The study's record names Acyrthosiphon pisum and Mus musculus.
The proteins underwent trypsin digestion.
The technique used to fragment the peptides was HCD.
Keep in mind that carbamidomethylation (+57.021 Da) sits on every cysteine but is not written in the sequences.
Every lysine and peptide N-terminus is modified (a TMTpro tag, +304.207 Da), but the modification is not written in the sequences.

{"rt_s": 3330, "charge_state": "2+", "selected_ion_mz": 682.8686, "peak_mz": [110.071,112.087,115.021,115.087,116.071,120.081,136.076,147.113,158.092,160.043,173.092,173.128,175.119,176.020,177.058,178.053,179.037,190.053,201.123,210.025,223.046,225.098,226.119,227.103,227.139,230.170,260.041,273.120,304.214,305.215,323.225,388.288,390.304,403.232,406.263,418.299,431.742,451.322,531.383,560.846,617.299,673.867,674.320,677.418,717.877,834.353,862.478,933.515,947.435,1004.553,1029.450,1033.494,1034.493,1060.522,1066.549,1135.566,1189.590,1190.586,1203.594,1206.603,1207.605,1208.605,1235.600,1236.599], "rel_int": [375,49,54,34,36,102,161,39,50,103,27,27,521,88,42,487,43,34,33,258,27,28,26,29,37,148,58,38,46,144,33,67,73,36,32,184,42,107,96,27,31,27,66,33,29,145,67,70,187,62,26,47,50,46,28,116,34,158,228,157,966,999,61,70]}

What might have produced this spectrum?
{"LLCGGGAAADR": "99%"}

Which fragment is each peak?
175.119 y1, 617.299 y7, 674.320 y8, 834.353 y9, 947.435 y10, 418.299 b1, 531.383 b2, 862.478 b6, 933.515 b7, 1004.553 b8, 158.092 y1-NH3, 273.120 y2-NH3, 390.304 a1, 673.867 precursor-H2O^2, 112.087 imm(R-NH3), 305.215 tag ion

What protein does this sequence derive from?
Aldehyde dehydrogenase, mitochondrial (Aldh2, P47738, Mus musculus), residues 386 to 396.

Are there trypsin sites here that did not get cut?
Missed sites: 0.

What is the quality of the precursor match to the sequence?
The calculated value is m/z 682.8674, and the resulting error is +1.7 ppm.

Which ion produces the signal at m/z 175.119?
The ion y1 gives the peak at m/z 175.119; it corresponds to the last residue (R), charge 1+.